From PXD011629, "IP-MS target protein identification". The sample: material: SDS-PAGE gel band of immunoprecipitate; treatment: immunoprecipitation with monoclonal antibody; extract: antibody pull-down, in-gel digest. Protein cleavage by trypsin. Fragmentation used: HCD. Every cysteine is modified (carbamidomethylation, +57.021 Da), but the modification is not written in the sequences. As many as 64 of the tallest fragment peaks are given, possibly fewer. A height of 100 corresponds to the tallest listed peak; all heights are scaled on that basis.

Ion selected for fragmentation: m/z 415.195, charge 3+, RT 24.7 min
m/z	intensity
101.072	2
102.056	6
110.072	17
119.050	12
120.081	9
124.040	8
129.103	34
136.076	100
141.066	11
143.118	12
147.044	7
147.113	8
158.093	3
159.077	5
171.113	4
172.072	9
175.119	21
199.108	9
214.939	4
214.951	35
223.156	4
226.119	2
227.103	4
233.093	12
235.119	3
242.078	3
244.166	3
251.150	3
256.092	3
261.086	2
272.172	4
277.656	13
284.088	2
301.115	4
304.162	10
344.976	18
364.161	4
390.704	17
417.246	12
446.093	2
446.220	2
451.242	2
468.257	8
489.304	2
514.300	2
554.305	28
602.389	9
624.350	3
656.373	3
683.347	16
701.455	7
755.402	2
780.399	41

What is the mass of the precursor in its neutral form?
Computed: 1242.563 Da. Method: (m/z − 1.00728) × 3.

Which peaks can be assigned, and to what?
175.12 = y1 +R; 304.16 = y2 +E; 417.25 = y3 +I; 554.31 = y4 +H; 277.66 = y4^2; 683.35 = y5 +E; 780.40 = y6 +P; 390.70 = y6^2; 158.09 = y1-NH3; 446.22 = y7-H2O^2; 261.09 = b2-NH3; 172.07 = internal NG; 199.11 = internal EP-CO; 223.16 = internal HI-CO; 227.10 = internal EP; 251.15 = internal HI; 301.12 = internal NGE; 364.16 = internal PEH; 102.06 = imm. E; 110.07 = imm. H; 136.08 = imm. Y

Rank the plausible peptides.
YNGEPEHIER, 99%

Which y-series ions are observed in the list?
y1, y2, y3, y4, y5 and y6.

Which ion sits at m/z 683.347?
It is y5 at m/z 683.347: the last 5 residues (EHIER), charge 1+.

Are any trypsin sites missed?
None were missed.